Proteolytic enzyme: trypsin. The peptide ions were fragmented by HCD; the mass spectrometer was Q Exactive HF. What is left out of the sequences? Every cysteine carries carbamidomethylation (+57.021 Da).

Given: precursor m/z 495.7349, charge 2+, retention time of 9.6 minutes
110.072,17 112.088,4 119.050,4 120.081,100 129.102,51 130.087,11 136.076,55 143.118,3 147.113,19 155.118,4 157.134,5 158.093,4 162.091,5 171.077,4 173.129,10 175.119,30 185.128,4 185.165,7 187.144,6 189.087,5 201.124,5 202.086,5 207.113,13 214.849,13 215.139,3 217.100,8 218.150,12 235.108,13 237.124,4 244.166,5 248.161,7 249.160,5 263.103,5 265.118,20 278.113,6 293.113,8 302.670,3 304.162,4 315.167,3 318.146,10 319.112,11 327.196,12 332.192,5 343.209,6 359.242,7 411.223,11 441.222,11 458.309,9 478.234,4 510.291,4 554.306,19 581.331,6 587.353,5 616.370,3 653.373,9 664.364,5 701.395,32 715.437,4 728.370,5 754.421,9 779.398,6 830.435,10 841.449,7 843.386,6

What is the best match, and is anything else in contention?
FDM[Oxidation]AVYTK (99%)

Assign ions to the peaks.
147.113 y1 +K; 248.161 y2 +T; 411.223 y3 +Y; 510.291 y4 +V; 581.331 y5 +A; 728.370 y6 +M[Oxidation]; 843.386 y7 +D; 263.103 b2 +FD; 129.102 y1-H2O; 130.087 y1-NH3; 664.364 y6-CH4SO; 779.398 y7-CH4SO; 235.108 a2; 318.146 int M[Oxidation]AV; 120.081 imm. F; 136.076 imm. Y

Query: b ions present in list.
b2.

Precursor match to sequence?
Calc. m/z 495.7337, error +2.4 ppm.